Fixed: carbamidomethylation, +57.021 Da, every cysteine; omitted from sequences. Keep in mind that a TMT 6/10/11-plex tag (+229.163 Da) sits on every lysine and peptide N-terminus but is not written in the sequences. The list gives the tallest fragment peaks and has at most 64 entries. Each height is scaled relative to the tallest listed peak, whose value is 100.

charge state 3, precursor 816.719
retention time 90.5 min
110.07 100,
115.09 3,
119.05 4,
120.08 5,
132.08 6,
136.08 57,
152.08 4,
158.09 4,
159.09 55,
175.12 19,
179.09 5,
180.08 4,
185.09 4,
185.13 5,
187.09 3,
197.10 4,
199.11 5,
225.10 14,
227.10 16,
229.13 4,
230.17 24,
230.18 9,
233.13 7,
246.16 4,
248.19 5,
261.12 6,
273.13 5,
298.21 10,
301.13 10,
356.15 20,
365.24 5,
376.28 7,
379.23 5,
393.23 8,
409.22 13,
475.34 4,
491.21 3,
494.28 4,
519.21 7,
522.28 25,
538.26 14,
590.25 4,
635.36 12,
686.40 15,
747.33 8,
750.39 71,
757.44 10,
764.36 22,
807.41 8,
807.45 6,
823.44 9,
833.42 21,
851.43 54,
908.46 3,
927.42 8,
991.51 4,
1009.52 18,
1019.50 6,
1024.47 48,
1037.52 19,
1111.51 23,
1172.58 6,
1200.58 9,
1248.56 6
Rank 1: YELDTWYHSPYPEEYAR
ID confidence: near certain, 99%
Runners-up: none close
Mods: only the fixed ones
Elemental formula: C112[13C]4H155N24[15N]O34
Calculated monoisotopic mass: 2447.1273 Da
Intensity explained: 85%
Bonds covered: 15 of 16
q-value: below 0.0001
Protein match: Histone acetyltransferase KAT7 (KAT7, O95251)
Organism: Homo sapiens
Residues whose order the peaks leave open: P12-E13
Annotation:
175.12: y1
246.16: y2
409.22: y3
538.26: y4
764.36: y6
927.42: y7
1024.47: y8
1111.51: y9
1248.56: y10
393.23: b1
522.28: b2
635.36: b3
750.39: b4
851.43: b5
1037.52: b6
1200.58: b7
158.09: y1-NH3
229.13: y2-NH3
261.12: y4-NH3^2
747.33: y6-NH3
833.42: b5-H2O
1019.50: b6-H2O
365.24: a1
494.28: a2
823.44: a5
1009.52: a6
1172.58: a7
185.09: int SP
197.10: int HS-CO
199.11: int PE-CO
225.10: int HS
227.10: int PE
273.13: int YH-CO
301.13: int YH
356.15: int PEE
519.21: int YPEE
590.25: int PEEYA
110.07: H immonium
136.08: Y immonium
159.09: W immonium
230.17: cleaved tag

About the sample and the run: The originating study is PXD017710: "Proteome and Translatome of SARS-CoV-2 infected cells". Material from Homo sapiens was analysed. Conditions of this sample: run type: fraction series; material: cells; fraction: 2. Protein cleavage by trypsin. Precursors were fragmented using HCD; instrument: Q Exactive HF.